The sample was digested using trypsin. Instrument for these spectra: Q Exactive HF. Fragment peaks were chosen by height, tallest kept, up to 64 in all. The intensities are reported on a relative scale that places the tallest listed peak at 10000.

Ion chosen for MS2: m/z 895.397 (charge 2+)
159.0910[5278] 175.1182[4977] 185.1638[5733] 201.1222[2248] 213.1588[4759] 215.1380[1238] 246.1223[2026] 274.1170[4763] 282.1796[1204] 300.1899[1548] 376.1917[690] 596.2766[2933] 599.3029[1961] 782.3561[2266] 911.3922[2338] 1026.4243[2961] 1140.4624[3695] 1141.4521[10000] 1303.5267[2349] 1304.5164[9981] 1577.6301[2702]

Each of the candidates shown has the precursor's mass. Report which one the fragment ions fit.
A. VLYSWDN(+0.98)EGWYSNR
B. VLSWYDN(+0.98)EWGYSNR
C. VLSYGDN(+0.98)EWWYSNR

Final answer: B, VLSWYDN(+0.98)EWGYSNR. The b and y ion matches total 8 for A, 11 for B and 5 for C.

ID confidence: firm
Annotated peaks: {"immonium W": 159.0910, "y1": 175.1182, "a2": 185.1638, "LS internal": 201.1222, "b2": 213.1588, "SW-28 internal": 246.1223, "SW internal": 274.1170, "b3-18": 282.1796, "b3": 300.1899, "y3": 376.1917, "y5": 596.2766, "y6": 782.3561, "y7": 911.3922, "y8": 1026.4243, "y9": 1141.4521, "y10": 1304.5164, "y12": 1577.6301}